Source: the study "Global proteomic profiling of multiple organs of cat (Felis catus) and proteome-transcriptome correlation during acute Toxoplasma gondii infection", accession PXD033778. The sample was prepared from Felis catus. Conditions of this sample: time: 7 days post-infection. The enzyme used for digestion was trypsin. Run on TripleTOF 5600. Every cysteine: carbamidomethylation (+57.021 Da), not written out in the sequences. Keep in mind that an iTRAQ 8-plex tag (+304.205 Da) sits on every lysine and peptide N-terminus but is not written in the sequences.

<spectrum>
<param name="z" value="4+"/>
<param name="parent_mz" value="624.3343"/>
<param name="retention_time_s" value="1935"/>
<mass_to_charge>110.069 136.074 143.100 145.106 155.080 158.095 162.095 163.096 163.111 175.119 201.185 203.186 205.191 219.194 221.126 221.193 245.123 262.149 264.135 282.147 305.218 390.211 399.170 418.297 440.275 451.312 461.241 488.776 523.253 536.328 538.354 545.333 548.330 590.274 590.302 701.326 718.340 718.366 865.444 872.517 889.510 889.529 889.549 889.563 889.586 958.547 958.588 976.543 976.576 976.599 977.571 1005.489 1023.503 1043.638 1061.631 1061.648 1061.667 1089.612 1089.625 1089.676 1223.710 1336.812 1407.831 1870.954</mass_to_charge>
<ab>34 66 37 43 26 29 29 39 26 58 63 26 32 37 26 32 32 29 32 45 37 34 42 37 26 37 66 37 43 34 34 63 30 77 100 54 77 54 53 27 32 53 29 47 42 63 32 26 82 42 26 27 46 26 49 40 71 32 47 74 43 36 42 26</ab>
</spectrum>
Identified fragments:
- y1 +R, 175.119
- y2 +S, 262.149
- y3 +Q, 390.211
- y4 +A, 461.241
- y6 +QE, 718.340
- y9 +GTF, 1023.503
- b5, 889.549
- b6 +S, 976.576
- b7 +L, 1089.676
- b7++, 545.333
- y1-NH3, 158.095
- y2-NH3, 245.123
- y6-NH3, 701.326
- y9-H2O, 1005.489
- b5-NH3, 872.517
- b6-H2O, 958.547
- b7-H2O++, 536.328
- a7, 1061.667
- internal PPS-H2O, 264.135
- internal PPS, 282.147
- b6 isotope, 977.571
Rank 1: RLLSDSLPPSTGTFQEAQSR (90%)
Modified residues: only the fixed ones | Molecular formula: C100[13C]7H176N31[15N]O36 | Monoisotopic mass: 2493.3130 Da | Explained intensity: 36% | Cleavages seen: 9 of 19 | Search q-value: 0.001 | Source protein: Talin 1 (TLN1, A0ABI7X3Y4) | Protein positions: 1239-1258 | Species: Felis catus | Precursor neutral mass: 2493.308 Da